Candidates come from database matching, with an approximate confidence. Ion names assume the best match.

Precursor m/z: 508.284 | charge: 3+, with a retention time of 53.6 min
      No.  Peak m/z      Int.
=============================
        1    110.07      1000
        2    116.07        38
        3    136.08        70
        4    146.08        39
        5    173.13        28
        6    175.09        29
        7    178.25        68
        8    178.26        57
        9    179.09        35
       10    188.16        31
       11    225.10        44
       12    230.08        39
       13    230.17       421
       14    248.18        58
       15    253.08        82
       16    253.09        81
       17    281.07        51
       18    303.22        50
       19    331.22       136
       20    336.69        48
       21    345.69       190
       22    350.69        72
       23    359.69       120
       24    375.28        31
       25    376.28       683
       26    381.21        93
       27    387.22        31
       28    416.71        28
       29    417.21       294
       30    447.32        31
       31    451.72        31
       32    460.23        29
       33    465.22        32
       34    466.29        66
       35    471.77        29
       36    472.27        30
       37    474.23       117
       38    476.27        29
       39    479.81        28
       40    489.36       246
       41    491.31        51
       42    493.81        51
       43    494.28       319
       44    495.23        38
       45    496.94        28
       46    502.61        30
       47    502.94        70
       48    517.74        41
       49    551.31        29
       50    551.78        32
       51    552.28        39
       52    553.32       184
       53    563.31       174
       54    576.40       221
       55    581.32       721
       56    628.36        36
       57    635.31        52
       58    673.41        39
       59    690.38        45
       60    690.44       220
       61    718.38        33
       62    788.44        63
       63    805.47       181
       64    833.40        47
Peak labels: {"imm H": 110.07, "imm Y": 136.08, "internal SH": 225.10, "internal DN": 230.08, "intact tag": 230.17, "internal HD": 253.09, "a1": 303.22, "b1": 331.22, "b4-H2O 2+": 350.69, "b4 2+": 359.69, "y1": 376.28, "b5 2+": 417.21, "b6-H2O 2+": 465.22, "a2": 466.29, "y6 2+": 471.77, "b6 2+": 474.23, "b2-H2O": 476.27, "y2": 489.36, "b2": 494.28, "parent-NH3 3+": 502.61, "b7 2+": 517.74, "a3": 553.32, "b3-H2O": 563.31, "y3": 576.40, "b3": 581.32, "y4-NH3": 673.41, "a4": 690.38, "y4": 690.44, "b4": 718.38, "y5-NH3": 788.44, "y5": 805.47, "b5": 833.40}
Call: [TMT6plex]-TYSHDNSIK[TMT6plex] 0.99
Formula: C61[13C]8H109N15[15N]2O21
Monoisotopic mass: 1521.8193 Da
Bonds covered: 8 of 8
Measured neutral mass: 1521.830 Da
Specificity: one end was not made by the enzyme
Residues the ladder does not order: none

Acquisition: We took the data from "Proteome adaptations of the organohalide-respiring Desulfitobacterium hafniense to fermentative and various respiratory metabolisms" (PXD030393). The sample was prepared from Desulfitobacterium hafniense DCB-2. Recorded for this sample: strain: DCB-2; material: cells; extract: OFF-Gel peptide fraction; fraction: 09. Proteolytic enzyme: trypsin. The instrument in this experiment was Orbitrap Fusion Lumos; ions were fragmented by HCD.